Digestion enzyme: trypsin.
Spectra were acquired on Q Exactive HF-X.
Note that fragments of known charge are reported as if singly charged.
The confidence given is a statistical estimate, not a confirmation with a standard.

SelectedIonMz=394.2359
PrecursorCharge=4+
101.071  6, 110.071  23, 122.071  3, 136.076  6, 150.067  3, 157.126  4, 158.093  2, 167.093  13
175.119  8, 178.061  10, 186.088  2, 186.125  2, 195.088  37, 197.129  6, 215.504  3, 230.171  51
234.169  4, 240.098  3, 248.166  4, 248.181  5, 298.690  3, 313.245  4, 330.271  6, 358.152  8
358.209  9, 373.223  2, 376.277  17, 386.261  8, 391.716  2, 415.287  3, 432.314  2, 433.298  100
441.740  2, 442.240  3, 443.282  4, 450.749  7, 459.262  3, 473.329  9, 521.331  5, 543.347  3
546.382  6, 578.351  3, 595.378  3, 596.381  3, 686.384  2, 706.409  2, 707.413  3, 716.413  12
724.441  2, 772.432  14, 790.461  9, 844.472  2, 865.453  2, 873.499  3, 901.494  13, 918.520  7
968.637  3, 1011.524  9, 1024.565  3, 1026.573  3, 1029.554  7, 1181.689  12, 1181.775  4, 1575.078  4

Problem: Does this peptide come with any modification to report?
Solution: Yes, a TMT 6/10/11-plex tag on K4 and a TMT 6/10/11-plex tag on K10.

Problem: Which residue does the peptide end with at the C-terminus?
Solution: It is lysine (K).

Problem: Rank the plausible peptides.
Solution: {"GHYK[+229.1629]GQQIGK[+229.1629]": 0.99}

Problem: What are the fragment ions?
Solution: 101.07 -> imm Q, 110.07 -> imm H, 136.08 -> imm Y, 158.09 -> GQ-CO internal, 167.09 -> a2, 186.09 -> GQ internal, 195.09 -> b2, 230.17 -> tag ion, 358.15 -> b3, 358.21 -> b4 2+, 376.28 -> y1, 415.29 -> y2-H2O, 433.30 -> y2, 441.74 -> b6-H2O 2+, 442.24 -> b6-NH3 2+, 450.75 -> b6 2+, 521.33 -> YK[+229.1629] internal, 543.35 -> K[+229.1629]GQ internal, 546.38 -> y3, 578.35 -> YK[+229.1629]G internal, 706.41 -> YK[+229.1629]GQ internal, 772.43 -> b5, 1011.52 -> b7-NH3

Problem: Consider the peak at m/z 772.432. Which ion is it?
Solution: The ion b5 gives the peak at m/z 772.432; it corresponds to the first 5 residues (GHYKG), charge 1+.

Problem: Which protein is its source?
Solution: Ribosomal protein uL24-like (RPL26L1, Q9UNX3), residues 60 to 69 (not unique: other genes encoding it, 1).